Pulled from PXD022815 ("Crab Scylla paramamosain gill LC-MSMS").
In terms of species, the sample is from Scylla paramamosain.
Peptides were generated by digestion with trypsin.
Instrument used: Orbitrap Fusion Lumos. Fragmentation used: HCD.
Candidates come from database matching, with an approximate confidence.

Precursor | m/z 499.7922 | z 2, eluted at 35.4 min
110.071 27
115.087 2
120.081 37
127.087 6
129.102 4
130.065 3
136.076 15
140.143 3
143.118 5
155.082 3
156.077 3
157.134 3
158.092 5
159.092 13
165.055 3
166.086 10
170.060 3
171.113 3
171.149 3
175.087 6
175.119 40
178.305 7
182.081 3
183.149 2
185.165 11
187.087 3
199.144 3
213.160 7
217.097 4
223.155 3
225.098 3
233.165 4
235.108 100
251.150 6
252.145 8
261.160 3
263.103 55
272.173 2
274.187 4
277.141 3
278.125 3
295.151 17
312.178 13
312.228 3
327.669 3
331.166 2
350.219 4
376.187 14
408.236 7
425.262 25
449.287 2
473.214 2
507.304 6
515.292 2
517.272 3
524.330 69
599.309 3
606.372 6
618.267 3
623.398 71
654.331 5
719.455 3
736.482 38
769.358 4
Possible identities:
1) DFLVVIHR | 0.99
PTMs: none; Calculated mass: 997.5709 Da; Mass error: -1.1 ppm; Explained intensity: 79%; Protein: Ig-like domain-containing protein (O3P69_003643, A0AAW0UIV5); Protein's organism: Scylla paramamosain; Observed mass: 997.570 Da; Order not fixed by the main ion series: D1-F2
Peak assignments:
110.071 27 Imm-H
115.087 2 ?
120.081 37 Imm-F
127.087 6 ?
129.102 4 ?
130.065 3 ?
136.076 15 ?
140.143 3 ?
143.118 5 ?
155.082 3 ?
156.077 3 ?
157.134 3 ?
158.092 5 y1-NH3
159.092 13 ?
165.055 3 ?
166.086 10 ?
170.060 3 ?
171.113 3 ?
171.149 3 internal VV-CO
175.087 6 ?
175.119 40 y1
178.305 7 ?
182.081 3 ?
183.149 2 ?
185.165 11 internal LV-CO
187.087 3 ?
199.144 3 internal VV
213.160 7 internal LV
217.097 4 ?
223.155 3 internal IH-CO
225.098 3 ?
233.165 4 internal FL-CO
235.108 100 a2
251.150 6 internal IH
252.145 8 ?
261.160 3 internal FL
263.103 55 b2
272.173 2 ?
274.187 4 ?
277.141 3 ?
278.125 3 ?
295.151 17 y2-NH3
312.178 13 y2
312.228 3 internal LVV
327.669 3 ?
331.166 2 ?
350.219 4 internal VIH
376.187 14 b3
408.236 7 y3-NH3
425.262 25 y3
449.287 2 internal VVIH
473.214 2 ?
507.304 6 y4-NH3
515.292 2 ?
517.272 3 ?
524.330 69 y4
599.309 3 ?
606.372 6 y5-NH3
618.267 3 ?
623.398 71 y5
654.331 5 ?
719.455 3 y6-NH3
736.482 38 y6
769.358 4 ?